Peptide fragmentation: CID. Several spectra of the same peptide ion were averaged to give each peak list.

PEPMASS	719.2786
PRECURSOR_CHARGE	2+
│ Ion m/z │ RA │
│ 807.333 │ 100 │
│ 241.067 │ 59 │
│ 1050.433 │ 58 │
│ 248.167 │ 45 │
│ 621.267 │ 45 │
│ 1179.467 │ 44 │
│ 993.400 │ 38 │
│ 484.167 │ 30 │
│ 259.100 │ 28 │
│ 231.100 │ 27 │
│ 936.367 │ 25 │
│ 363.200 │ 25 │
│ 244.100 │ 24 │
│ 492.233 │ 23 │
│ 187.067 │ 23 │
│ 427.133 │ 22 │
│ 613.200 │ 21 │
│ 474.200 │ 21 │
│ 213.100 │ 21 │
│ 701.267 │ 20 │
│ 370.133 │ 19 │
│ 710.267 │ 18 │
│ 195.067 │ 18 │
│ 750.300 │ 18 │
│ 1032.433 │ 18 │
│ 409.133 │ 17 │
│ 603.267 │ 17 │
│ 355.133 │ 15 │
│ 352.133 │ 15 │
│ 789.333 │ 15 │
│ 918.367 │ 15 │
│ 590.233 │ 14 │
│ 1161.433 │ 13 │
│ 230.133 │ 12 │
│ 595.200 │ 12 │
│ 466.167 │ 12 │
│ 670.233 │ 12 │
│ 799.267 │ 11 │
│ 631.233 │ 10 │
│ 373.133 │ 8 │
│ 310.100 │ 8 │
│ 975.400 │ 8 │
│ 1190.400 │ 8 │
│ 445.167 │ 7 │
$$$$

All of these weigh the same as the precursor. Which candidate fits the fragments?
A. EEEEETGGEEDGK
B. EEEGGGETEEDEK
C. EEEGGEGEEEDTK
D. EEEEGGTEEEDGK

C. Counting the matched b and y ions gives 4 for A, 9 for B, 15 for C and 6 for D.

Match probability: 99%
Annotation: y2 at 248.17 | y3 at 363.20 | y4 at 492.23 | y5 at 621.27 | y6 at 750.30 | y7 at 807.33 | y8 at 936.37 | y9 at 993.40 | y10 at 1050.43 | y11 at 1179.47 | y11++ at 590.23 | b2 at 259.10 | b4 at 445.17 | b6 at 631.23 | b11 at 1190.40 | y5-H2O at 603.27 | y7-H2O at 789.33 | y8-H2O at 918.37 | y9-H2O at 975.40 | y10-H2O at 1032.43 | y11-H2O at 1161.43 | b3-H2O at 370.13 | b4-H2O at 427.13 | b5-H2O at 484.17 | b6-H2O at 613.20 | b7-H2O at 670.23 | b8-H2O at 799.27 | a2 at 231.10 | parent-H2O++ at 710.27 | int. EEGG at 373.13